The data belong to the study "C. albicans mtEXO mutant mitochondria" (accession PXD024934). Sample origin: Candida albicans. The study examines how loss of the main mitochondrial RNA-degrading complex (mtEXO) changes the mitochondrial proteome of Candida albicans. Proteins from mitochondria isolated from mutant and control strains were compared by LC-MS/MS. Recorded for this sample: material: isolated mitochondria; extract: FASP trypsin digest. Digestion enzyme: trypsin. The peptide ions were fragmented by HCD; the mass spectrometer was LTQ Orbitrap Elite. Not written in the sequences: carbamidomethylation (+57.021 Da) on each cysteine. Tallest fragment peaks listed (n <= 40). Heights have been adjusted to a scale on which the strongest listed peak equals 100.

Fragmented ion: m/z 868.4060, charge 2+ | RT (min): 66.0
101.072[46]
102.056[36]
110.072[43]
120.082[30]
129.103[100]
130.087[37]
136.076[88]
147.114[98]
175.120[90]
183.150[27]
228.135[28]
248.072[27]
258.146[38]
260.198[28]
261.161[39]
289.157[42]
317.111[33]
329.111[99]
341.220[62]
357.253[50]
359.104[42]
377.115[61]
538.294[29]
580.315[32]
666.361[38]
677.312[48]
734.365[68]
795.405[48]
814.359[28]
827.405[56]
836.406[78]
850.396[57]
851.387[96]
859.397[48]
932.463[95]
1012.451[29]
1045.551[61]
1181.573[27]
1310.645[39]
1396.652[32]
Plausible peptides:
  EM(+15.99)GEEVLHEYTQVR (prob. 90%)
Precursor error: +5.3 ppm
Share of listed intensity explained: 33%
Bond coverage: 5 of 13
Organism: Candida albicans
Precursor neutral mass: 1734.797 Da
Order not fixed by the main ion series: E1-V6, Y10-V13
Peak annotations: 175.12: y1+, 666.36: y5+, 795.41: y6+, 932.46: y7+, 1045.55: y8+, 102.06: a1+, 836.41: p-CH4SO++, 859.40: p-H2O++, 101.07: imm Q, 110.07: imm H, 136.08: imm Y